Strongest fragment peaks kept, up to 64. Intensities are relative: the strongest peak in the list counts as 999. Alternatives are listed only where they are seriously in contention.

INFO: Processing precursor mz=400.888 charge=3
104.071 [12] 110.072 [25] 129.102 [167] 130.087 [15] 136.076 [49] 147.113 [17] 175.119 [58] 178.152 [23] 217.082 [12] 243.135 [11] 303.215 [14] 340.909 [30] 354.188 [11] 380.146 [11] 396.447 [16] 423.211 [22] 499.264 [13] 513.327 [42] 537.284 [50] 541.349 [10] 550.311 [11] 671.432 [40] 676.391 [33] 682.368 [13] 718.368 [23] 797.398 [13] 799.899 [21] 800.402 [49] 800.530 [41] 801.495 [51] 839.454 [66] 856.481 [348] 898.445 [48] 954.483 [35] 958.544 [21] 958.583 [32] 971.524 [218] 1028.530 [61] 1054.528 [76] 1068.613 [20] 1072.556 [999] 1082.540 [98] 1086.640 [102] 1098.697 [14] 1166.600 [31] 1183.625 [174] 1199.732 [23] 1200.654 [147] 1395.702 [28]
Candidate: KTDYYARKR
Probability: 99%
Theoretical neutral mass: 1199.6411 Da
Explained intensity: 54%
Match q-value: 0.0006
Organism: Homo sapiens
Observed mass: 1199.642 Da
Residues the ladder does not order: T2-D3, Y4-R7
Peak identities: immonium Y 136.076, y1 175.119, int TD 217.082, y2 303.215, int TDY 380.146, y4-17 513.327, y5-17 676.391, y6-17 839.454, y6 856.481, b7 898.445, y7-17 954.483, y8 1072.556, precursor 1200.654

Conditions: The sample under study is from Homo sapiens. Recorded for this sample: strain: ECN90 beta-cell line; material: pancreatic beta cells; treatment: interferon-alpha; fraction: odd HPLC fractions pool. Peptides analyzed as is, no protease digest. Source instrument: Q Exactive HF.